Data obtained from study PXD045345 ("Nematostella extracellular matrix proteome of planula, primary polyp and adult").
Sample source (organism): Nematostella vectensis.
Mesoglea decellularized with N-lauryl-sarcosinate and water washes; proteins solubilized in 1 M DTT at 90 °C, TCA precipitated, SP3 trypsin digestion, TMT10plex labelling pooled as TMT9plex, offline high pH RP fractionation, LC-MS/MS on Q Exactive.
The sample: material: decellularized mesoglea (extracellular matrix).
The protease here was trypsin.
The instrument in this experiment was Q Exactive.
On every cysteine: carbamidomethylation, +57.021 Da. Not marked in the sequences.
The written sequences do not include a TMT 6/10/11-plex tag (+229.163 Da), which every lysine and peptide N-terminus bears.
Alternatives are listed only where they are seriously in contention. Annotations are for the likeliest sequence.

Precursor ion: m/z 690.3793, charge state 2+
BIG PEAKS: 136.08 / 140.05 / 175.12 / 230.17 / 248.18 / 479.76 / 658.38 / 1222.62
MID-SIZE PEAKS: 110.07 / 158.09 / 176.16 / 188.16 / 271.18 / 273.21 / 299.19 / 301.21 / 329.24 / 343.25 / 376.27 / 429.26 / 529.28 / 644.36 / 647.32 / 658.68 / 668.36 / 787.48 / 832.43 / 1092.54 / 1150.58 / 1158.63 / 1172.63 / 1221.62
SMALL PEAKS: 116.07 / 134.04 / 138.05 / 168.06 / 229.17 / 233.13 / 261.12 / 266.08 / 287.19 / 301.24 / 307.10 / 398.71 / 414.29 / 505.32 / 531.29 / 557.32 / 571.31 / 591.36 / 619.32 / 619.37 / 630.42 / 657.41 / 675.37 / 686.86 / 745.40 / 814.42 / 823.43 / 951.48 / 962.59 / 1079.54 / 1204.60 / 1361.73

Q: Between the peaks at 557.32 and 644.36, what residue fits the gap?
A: For a gap of 87.04, the match is serine (S), with residue mass 87.03.

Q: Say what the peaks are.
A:
- y1 +R, 175.12
- y7, 823.43
- y8 +Q, 951.48
- y9 +Q, 1079.54
- b1 +A, 301.21
- b2 +Q, 429.26
- b3 +Q, 557.32
- b4 +S, 644.36
- b5 +T, 745.40
- b6 +S, 832.43
- b8 +PY, 1092.54
- y1-NH3, 158.09
- y2-NH3, 271.18
- y4-NH3, 531.29
- b6-H2O, 814.42
- a1, 273.21
- imm Y, 136.08
- tag ion, 230.17

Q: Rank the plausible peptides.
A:
  AQQSTSPYLR (0.99)

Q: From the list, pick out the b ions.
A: b1, b2, b3, b4, b5, b6 and b8.

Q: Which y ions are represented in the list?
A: y1, y7, y8 and y9.

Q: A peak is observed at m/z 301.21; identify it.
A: Ion b1 is the peak at m/z 301.21: the first residue (A), charge 1+.